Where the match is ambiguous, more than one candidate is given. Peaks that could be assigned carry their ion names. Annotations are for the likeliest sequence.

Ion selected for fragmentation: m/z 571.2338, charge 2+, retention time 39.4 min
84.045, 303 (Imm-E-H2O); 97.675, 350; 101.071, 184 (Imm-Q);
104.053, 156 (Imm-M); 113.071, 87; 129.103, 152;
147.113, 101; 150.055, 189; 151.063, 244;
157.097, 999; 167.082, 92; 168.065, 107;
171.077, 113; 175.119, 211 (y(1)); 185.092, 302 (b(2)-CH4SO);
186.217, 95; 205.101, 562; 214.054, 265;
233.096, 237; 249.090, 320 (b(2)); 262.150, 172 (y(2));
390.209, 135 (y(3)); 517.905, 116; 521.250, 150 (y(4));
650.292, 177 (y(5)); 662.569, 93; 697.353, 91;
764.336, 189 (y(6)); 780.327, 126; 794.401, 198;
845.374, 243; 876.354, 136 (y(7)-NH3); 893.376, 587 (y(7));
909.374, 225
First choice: TM(ox)ENEMQSR
Match confidence: firm
Next best: -
Molecular formula: C42H72N14O19S2 | Calculated mass: 1140.4540 Da | Error: -0.8 ppm | Matched intensity: 39% | Backbone bonds with an ion: 7 of 8 | From protein: Uncharacterized protein (LtaPh_2409100, A0A640KI98) | Species: Leishmania tarentolae | Precursor neutral mass: 1140.453 Da

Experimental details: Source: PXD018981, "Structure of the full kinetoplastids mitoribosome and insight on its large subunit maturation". Species in the dataset: Leishmania tarentolae and Trypanosoma cruzi cruzi. Protein cleavage by trypsin. Instrument used: Q Exactive. Fragmentation used: HCD.